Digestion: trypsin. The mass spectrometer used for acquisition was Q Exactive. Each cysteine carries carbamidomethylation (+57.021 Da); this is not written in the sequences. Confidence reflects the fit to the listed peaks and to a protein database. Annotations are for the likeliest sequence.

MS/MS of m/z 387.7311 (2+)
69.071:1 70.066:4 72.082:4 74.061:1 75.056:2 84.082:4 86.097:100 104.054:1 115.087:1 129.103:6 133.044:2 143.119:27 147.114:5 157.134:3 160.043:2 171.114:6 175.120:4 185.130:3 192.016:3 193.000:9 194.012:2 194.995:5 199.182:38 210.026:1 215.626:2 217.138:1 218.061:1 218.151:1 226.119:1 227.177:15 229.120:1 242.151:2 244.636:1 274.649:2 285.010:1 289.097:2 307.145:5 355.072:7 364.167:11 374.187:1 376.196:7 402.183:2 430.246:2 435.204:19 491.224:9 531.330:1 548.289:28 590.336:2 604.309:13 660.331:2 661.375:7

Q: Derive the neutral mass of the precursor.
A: By the relation M = (m/z − 1.00728) × 2, M is 773.448 Da.

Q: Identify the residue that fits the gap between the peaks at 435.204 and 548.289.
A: A difference of 113.085 is observed; it matches leucine or isoleucine (L/I), residue mass 113.084.

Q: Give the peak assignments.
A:
Imm-K-NH3 84.082
Imm-L/I 86.097
y1-H2O+ 129.103
Imm-C(cam) 133.044
y1+ 147.114
int(IA-CO) 157.134
int(IA) 185.130
a2+ 199.182
int(GC) 218.061
b2+ 227.177
int(IAG) 242.151
y5++ 274.649
int(AGC) 289.097
y2+ 307.145
y3+ 364.167
int(IAGC) 402.183
y4+ 435.204
y5+ 548.289
y6+ 661.375

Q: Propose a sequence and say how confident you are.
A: LLIAGCK
Est. probability: 99%